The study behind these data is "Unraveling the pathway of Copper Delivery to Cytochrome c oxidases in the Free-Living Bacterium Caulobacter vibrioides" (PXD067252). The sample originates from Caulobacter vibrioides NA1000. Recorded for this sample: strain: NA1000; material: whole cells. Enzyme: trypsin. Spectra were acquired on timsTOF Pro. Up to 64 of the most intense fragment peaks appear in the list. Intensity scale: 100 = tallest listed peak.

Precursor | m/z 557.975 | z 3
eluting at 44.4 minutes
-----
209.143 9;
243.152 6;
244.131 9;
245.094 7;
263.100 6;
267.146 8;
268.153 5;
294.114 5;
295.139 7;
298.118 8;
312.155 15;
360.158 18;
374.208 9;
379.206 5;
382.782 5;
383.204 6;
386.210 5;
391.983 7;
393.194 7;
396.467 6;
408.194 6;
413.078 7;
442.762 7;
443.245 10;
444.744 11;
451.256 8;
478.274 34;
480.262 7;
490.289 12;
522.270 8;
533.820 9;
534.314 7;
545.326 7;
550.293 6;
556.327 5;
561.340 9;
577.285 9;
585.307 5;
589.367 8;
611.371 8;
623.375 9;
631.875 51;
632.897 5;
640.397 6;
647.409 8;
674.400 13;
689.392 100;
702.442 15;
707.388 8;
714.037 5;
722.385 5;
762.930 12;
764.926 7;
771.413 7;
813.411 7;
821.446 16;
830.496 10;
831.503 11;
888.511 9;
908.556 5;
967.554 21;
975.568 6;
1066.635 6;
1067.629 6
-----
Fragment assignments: y12^2+ at 689.392; y11^2+ at 631.875; y8 at 967.554; FDP internal at 360.158; DPV internal at 312.155; y6 at 702.442; PVVHQL internal at 674.400; y4 at 490.289; y13^2+ at 762.930; y7 isotope at 831.503; y7 at 830.496; y9^2+ at 533.820; y11-17^2+ at 623.375; a2 at 267.146; y5 at 589.367; b2 at 295.139; y9 isotope at 1067.629; y9 at 1066.635
Suggested sequence: FFDPVVHQLVETLK
Conf.: very high, 99%
Mods: none
Monoisotopic mass: 1670.9032 Da
Intensity explained: 48%
Cleavages seen: 9 of 13
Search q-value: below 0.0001
Source protein: TetR-family transcriptional regulator (CCNA_00337, A0A0H3C524)
Stretches of unproven order: P4-V5, E11-K14